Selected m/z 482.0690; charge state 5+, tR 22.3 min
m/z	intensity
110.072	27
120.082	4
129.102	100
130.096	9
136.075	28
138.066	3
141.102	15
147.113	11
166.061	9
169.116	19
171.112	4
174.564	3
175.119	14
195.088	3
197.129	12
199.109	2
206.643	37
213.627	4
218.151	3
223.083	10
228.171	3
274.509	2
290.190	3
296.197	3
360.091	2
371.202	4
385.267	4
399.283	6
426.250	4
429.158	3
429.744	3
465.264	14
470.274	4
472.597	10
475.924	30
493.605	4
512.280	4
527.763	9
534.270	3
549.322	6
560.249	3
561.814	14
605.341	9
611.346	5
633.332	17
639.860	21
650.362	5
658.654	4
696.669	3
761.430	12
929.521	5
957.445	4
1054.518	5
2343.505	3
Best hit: VRDVYKPAPVVKPTDDLSHAAK
Probability correct: 99%
Not ruled out: none
Modified residues: none
Calculated mass: 2405.3067 Da
Explained intensity: 48%
Residues the ladder does not order: V1-D3, P9-K12, P13-S18, H19-A20
What each peak is: immonium H (110.072) | y1-H2O (129.102) | immonium Y (136.075) | y1 (147.113) | y4²⁺ (213.627) | y2 (218.151) | int. PVV (296.197) | b3 (371.202) | y4 (426.250) | b7²⁺ (429.744) | b8²⁺ (465.264) | b4 (470.274) | y10²⁺ (527.763) | int. RDVY (534.270) | a5 (605.341) | b5 (633.332) | b6 (761.430) | b8 (929.521) | y10 (1054.518)

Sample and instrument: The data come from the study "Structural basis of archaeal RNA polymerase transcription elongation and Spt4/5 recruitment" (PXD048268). organism=Pyrococcus furiosus. Conditions of this sample: material: His-tag affinity eluate from cell lysate; genotype: His-tagged rpoD (RNA polymerase subunit D); treatment: pulldown bait: His-tagged RNA polymerase; time: 12 hours growth; medium: half-strength SME with yeast extract, peptone, pyruvate; setting: 95 °C, anaerobic. The digest was prepared with trypsin. Spectra were acquired on Q Exactive HF.